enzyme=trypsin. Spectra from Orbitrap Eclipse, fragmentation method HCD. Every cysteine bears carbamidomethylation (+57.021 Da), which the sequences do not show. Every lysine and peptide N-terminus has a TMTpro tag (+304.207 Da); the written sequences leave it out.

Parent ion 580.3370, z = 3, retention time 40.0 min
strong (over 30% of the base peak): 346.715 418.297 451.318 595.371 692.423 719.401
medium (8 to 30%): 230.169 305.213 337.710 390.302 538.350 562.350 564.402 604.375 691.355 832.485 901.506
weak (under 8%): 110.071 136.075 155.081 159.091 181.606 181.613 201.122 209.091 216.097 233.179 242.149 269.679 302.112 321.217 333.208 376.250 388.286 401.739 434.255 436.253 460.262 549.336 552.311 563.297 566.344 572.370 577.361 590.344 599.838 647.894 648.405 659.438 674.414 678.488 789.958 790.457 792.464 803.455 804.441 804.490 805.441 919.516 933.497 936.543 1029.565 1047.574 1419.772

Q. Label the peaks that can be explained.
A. {"y1": 451.318, "y2": 538.350, "y2++": 269.679, "y3": 595.371, "y4": 692.423, "y4++": 346.715, "b1": 418.297, "b2": 604.375, "b3": 719.401, "b4": 832.485, "b5": 919.516, "b6": 1047.574, "y3-H2O": 577.361, "y4-H2O": 674.414, "y4-H2O++": 337.710, "y5-NH3": 803.455, "y5-H2O++": 401.739, "b5-H2O": 901.506, "b6-H2O": 1029.565, "a1": 390.302, "a4": 804.490, "int(PG)": 155.081, "int(IS)": 201.122, "int(SQ)": 216.097, "int(WD)": 302.112, "imm(W)": 159.091, "whole tag": 305.213}

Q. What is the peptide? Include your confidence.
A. IWDISQPGSK (confident)